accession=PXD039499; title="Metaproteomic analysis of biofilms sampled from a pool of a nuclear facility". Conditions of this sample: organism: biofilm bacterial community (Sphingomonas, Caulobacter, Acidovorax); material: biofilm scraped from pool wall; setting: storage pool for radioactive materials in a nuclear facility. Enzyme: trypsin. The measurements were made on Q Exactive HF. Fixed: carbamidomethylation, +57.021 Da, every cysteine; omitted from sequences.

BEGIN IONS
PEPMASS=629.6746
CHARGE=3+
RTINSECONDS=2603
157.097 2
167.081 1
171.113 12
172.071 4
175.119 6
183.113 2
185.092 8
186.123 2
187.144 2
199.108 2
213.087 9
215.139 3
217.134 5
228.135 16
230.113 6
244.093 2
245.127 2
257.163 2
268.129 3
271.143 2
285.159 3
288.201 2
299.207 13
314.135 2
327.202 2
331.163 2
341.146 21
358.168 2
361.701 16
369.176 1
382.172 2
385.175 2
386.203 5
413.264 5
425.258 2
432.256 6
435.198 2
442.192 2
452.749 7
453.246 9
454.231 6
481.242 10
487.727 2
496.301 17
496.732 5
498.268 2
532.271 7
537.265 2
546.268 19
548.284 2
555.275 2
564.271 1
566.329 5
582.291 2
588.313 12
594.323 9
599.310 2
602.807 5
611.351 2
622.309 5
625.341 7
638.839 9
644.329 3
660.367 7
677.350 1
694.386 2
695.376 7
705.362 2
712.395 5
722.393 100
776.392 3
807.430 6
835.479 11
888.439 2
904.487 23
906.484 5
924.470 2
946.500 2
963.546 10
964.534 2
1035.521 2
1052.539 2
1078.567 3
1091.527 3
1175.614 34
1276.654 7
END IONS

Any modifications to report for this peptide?
No modification to report.

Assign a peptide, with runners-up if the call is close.
1. LGGVGNITPDQLPEAHIR [confident, 99%]

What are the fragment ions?
ion	m/z
GV internal	157.097
b2	171.113
GN internal	172.071
y1	175.119
PD-CO internal	185.092
IT-CO internal	187.144
TP internal	199.108
PD internal	213.087
IT internal	215.139
b3	228.135
DQ internal	244.093
y2	288.201
a4	299.207
TPD internal	314.135
b4	327.202
PDQ internal	341.146
y6++	361.701
GNIT internal	386.203
y3	425.258
PEAH internal	435.198
TPDQ internal	442.192
PDQL internal	454.231
b6-NH3	481.242
y4	496.301
b6	498.268
PEAHI internal	548.284
y10++	588.313
b7-NH3	594.323
b7	611.351
y5	625.341
y11++	638.839
b8-H2O	694.386
y12++	695.376
y6-NH3	705.362
b8	712.395
y6	722.393
y7	835.479
b10	924.470
y8-NH3	946.500
y8	963.546
b11-NH3	1035.521
b11	1052.539
y9	1078.567
y10	1175.614
y11	1276.654